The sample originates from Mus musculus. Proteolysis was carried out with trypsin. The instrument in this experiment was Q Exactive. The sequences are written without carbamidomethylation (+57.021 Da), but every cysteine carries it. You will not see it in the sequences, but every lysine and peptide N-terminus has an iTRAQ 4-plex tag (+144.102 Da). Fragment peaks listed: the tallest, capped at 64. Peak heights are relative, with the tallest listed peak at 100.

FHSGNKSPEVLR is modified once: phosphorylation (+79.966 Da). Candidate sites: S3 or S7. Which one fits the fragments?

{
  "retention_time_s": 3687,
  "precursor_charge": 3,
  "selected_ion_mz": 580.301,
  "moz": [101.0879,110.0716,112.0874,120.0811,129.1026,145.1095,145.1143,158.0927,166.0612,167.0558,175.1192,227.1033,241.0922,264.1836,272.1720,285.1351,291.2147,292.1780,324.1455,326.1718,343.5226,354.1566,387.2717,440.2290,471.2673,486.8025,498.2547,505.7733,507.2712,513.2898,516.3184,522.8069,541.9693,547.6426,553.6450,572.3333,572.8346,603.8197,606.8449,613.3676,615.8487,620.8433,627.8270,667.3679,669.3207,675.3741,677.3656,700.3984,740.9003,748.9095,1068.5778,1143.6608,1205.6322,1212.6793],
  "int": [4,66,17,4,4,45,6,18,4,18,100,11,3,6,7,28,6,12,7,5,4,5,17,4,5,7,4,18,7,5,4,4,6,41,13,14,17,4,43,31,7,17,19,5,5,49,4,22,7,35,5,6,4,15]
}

Localization to S3 is in line with y7^2+ at 486.8025, y9^2+ at 572.3333 and y6 at 700.3984; localization to S7 is not. With the modification at S3, the peptide reads FHS(+79.97)GNKSPEVLR.

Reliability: 99%
What each peak is:
175.12 → y1
387.27 → y3
516.32 → y4
613.37 → y5
700.40 → y6
486.80 → y7^2+
1143.66 → y9
572.33 → y9^2+
292.18 → b1
158.09 → y1-NH3
1212.68 → y10-H3PO4
606.84 → y10-H3PO4^2+
675.37 → y11-H3PO4^2+
498.25 → b3-H3PO4
669.32 → b5-H3PO4
471.27 → b6-H3PO4^2+
627.83 → b9-H3PO4^2+
677.37 → b10-H3PO4^2+
264.18 → a1
547.64 → precursor-H3PO4^3+
227.10 → PE internal
326.17 → PEV internal
110.07 → immonium H
112.09 → immonium R-NH3
120.08 → immonium F
145.11 → tag ion
572.83 → y9^2+ M+1